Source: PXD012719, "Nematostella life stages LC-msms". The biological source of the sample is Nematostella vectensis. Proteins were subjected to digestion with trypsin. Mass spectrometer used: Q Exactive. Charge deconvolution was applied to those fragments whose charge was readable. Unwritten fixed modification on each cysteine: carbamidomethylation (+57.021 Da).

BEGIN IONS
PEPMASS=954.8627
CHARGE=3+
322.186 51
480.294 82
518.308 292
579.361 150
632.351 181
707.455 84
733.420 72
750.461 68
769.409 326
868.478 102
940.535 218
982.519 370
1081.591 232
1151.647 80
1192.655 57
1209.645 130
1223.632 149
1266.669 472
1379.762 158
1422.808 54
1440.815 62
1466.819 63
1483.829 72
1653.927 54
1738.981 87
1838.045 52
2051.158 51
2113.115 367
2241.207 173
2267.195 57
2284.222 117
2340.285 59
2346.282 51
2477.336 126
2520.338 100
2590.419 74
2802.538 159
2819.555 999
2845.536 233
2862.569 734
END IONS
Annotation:
| m/z | ion |
|---|---|
| 518.308 | y4 |
| 632.351 | y5 |
| 769.409 | y6 |
| 868.478 | y7 |
| 982.519 | y8 |
| 1081.591 | y9 |
| 1209.645 | y10 |
| 1266.669 | y11 |
| 1379.762 | y12 |
| 2113.115 | y19 |
| 2284.222 | y20 |
| 2520.338 | y22 |
| 480.294 | b4 |
| 579.361 | b5 |
| 750.461 | b6 |
| 1483.829 | b13 |
| 1653.927 | b15 |
| 2267.195 | y20-NH3 |
| 2862.569 | p |
Suggested sequence: TKLHVK(carb)PSISTFTLGQVNVHNPFVR
Reliability: 85%
Close rivals: none found
Formula: C130H208N38O35
Calculated monoisotopic mass: 2861.5664 Da
Precursor mass error: -0.1 ppm
Intensity explained: 58%
Bonds covered: 13 of 24
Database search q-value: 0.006
From protein: Vitellogenin (NEMVEDRAFT_v1g205229, A7S177)
Organism: Nematostella vectensis
Order taken from the database: T1-L3, P7-T13, P22-R25